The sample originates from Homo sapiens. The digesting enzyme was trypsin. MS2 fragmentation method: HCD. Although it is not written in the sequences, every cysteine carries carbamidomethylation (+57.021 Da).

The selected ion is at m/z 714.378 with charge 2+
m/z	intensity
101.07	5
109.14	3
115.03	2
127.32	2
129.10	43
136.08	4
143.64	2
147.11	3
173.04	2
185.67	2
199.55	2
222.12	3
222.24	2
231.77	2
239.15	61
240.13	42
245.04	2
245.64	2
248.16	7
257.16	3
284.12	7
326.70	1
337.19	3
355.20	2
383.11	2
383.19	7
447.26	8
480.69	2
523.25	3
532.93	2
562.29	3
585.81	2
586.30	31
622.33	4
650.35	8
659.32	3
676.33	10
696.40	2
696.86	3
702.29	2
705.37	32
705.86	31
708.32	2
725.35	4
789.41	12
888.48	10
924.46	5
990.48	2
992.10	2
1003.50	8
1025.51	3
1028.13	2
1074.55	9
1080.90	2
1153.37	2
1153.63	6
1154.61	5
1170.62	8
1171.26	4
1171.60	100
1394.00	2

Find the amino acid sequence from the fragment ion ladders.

With m/z 714.378 and charge 2+, the precursor has a neutral mass of 1426.741 Da.

Stepping through the y ions from the C-terminus, beginning from water plus a proton (19.018):
y1 147.11: +128.09 = K
y2 248.16: +101.05 = T
y4 447.26: +199.10 = maybe A + Q; order not shown
y5 562.29: +115.03 = D
y6 676.33: +114.04 = N
y7 789.41: +113.08 = L/I
y8 888.48: +99.07 = V
y9 1003.50: +115.02 = a mass that would fit D
y10 1074.55: +71.05 = A
y11 1171.60: +97.05 = P
Between the last y ion and the whole peptide (MH+): 256.15 = maybe K + Q; order not shown

That gives [256.15]PA[115.02]VLND[199.10]TK; these steps do not settle the rest. L = Leu or Ile.

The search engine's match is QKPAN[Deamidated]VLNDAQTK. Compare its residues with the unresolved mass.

256.15 Da is QK, whose residues add up to 256.154.
115.02 Da is N[Deamidated], whose residues add up to 115.027.
199.10 Da is AQ, whose residues add up to 199.096.
Peptide mass: 1426.742 Da (calculated).

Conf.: confident, 99%
Fragment assignments:
147.11: y1 +K
248.16: y2 +T
447.26: y4 +AQ
562.29: y5 +D
676.33: y6 +N
789.41: y7 +L
888.48: y8 +V
1003.50: y9 +N[Deamidated]
1074.55: y10 +A
1171.60: y11 +P
586.30: y11²⁺
650.35: y12²⁺ +K
257.16: b2 +QK
129.10: y1-H2O
239.15: b2-H2O
240.13: b2-NH3
337.19: b3-NH3
523.25: b5-NH3
101.07: a1
705.37: precursor-H2O²⁺
705.86: precursor-NH3²⁺
284.12: internal PAN[Deamidated]
383.19: internal PAN[Deamidated]V